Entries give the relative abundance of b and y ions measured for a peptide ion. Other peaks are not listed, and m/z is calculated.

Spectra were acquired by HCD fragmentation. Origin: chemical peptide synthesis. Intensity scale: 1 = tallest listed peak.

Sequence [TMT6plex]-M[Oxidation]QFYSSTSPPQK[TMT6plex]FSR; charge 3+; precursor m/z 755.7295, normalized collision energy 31
544.824 : 1.00 = y7^2
1088.641 : 0.52 = y7
588.340 : 0.41 = y8^2
944.991 : 0.28 = y14^2
991.589 : 0.26 = y6
1177.540 : 0.23 = b8
175.119 : 0.21 = y1
880.962 : 0.21 = y13^2
652.333 : 0.18 = b3
725.896 : 0.18 = y11^2
807.428 : 0.18 = y12^2
1046.035 : 0.16 = b14^2
377.206 : 0.15 = b1
638.864 : 0.15 = y9^2
682.380 : 0.15 = y10^2
815.396 : 0.13 = b4
1175.673 : 0.11 = y8
902.428 : 0.10 = b5
505.264 : 0.08 = b2
989.460 : 0.08 = b6
1090.508 : 0.08 = b7
262.151 : 0.05 = y2
496.298 : 0.05 = y6^2
1450.785 : 0.05 = y11
383.742 : 0.03 = y4^2
409.219 : 0.03 = y3
928.984 : 0.03 = b12^2
1613.849 : 0.03 = y12

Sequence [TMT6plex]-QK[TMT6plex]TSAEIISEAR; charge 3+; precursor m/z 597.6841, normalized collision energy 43
552.327 : 1.00 = b6^2
246.156 : 0.63 = y2
175.119 : 0.37 = y1
608.869 : 0.31 = b7^2
487.805 : 0.17 = b5^2
358.229 : 0.14 = b1
452.287 : 0.14 = b4^2
688.399 : 0.11 = y6
462.231 : 0.08 = y4
575.315 : 0.07 = y5
665.411 : 0.06 = b8^2
975.511 : 0.06 = y9
1076.558 : 0.06 = y10
408.771 : 0.05 = b3^2
717.412 : 0.05 = y11^2
888.479 : 0.05 = y8
1103.646 : 0.05 = b6
708.927 : 0.03 = b9^2
808.967 : 0.03 = b11^2
375.199 : 0.02 = y3
773.448 : 0.02 = b10^2

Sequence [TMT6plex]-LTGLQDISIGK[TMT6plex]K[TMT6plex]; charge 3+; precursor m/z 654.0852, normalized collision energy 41
857.493 : 1.00 = b6
552.381 : 0.62 = y6^2
343.254 : 0.53 = b1
501.323 : 0.51 = b3
614.407 : 0.43 = b4
790.555 : 0.42 = y3
376.276 : 0.39 = y1
990.671 : 0.36 = y5
495.839 : 0.28 = y5^2
444.302 : 0.26 = b2
809.501 : 0.22 = y11^2
395.781 : 0.21 = y3^2
742.466 : 0.18 = b5
452.323 : 0.17 = y4^2
1057.609 : 0.17 = b8
970.577 : 0.16 = b7
758.977 : 0.12 = y10^2
1103.755 : 0.11 = y6
1218.782 : 0.11 = y7
673.924 : 0.10 = y8^2
609.895 : 0.08 = y7^2
733.534 : 0.08 = y2
730.466 : 0.07 = y9^2
1170.693 : 0.06 = b9
1346.841 : 0.06 = y8
367.270 : 0.05 = y2^2
792.990 : 0.05 = b11^2
1227.715 : 0.03 = b10
1459.925 : 0.03 = y9

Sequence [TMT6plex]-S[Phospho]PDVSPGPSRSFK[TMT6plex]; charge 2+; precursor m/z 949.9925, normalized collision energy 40
950.562 : 1.00 = y6
376.276 : 0.96 = y1
1290.737 : 0.63 = y10
645.872 : 0.46 = y10^2
1104.636 : 0.43 = y8
610.376 : 0.40 = y3
397.169 : 0.39 = b1
552.822 : 0.27 = y8^2
596.338 : 0.24 = y9^2
1191.668 : 0.20 = y9
609.248 : 0.18 = b3
751.912 : 0.18 = y12^2
1502.816 : 0.17 = y12
523.344 : 0.16 = y2
1007.584 : 0.11 = y7
475.785 : 0.07 = y6^2

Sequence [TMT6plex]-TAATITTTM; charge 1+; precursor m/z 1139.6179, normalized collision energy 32
574.340 : 1.00 = b4
687.424 : 0.56 = b5
788.472 : 0.46 = b6
473.292 : 0.44 = b3
402.255 : 0.30 = b2
889.519 : 0.17 = b7
331.218 : 0.16 = b1
990.567 : 0.09 = b8

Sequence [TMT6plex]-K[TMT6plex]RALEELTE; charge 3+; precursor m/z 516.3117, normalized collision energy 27
649.913 : 1.00 = b7^2
593.371 : 0.69 = b6^2
700.437 : 0.53 = b8^2
249.108 : 0.44 = y2
148.060 : 0.39 = y1
528.850 : 0.07 = b5^2
464.329 : 0.02 = b4^2
362.192 : 0.01 = y3

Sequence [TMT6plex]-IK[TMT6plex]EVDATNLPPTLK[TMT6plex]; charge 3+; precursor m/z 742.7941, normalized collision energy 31
665.393 : 1.00 = b8^2
784.513 : 0.91 = y5
721.935 : 0.83 = b9^2
392.760 : 0.79 = y5^2
687.460 : 0.35 = y4
522.329 : 0.23 = b5^2
1442.862 : 0.19 = b9
608.371 : 0.15 = b7^2
1329.778 : 0.14 = b8
344.234 : 0.10 = y4^2
376.276 : 0.10 = y1
590.407 : 0.07 = y3
489.360 : 0.06 = y2
557.847 : 0.06 = b6^2
1043.650 : 0.05 = b5
770.461 : 0.04 = b10^2
897.597 : 0.04 = y6
1183.725 : 0.04 = y9
415.281 : 0.03 = b3^2
699.414 : 0.03 = y11^2
1215.735 : 0.03 = b7
464.815 : 0.02 = b4^2
1011.640 : 0.02 = y7
1114.687 : 0.02 = b6
343.254 : 0.01 = b1
829.555 : 0.01 = b3
942.564 : 0.01 = y13^2
1112.688 : 0.01 = y8

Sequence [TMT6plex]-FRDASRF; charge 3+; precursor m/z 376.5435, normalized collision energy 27
324.687 : 1.00 = b3^2
480.257 : 0.81 = y4
409.219 : 0.72 = y3
267.173 : 0.45 = b2^2
595.283 : 0.45 = y5
403.722 : 0.21 = b5^2
322.187 : 0.16 = y2
166.086 : 0.14 = y1
360.206 : 0.10 = b4^2

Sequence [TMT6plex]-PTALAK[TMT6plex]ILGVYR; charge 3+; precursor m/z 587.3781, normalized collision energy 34
711.976 : 1.00 = b10^2
793.508 : 1.00 = b11^2
662.442 : 0.97 = b9^2
175.119 : 0.87 = y1
520.847 : 0.70 = b6^2
577.389 : 0.70 = b7^2
633.931 : 0.60 = b8^2
574.871 : 0.23 = y8^2
631.413 : 0.23 = y9^2
494.272 : 0.20 = y4
607.356 : 0.20 = y5
666.932 : 0.17 = y10^2
717.456 : 0.17 = y11^2
338.182 : 0.10 = y2
428.271 : 0.10 = b2
499.308 : 0.10 = b3
539.353 : 0.10 = y7^2
612.392 : 0.10 = b4
720.440 : 0.10 = y6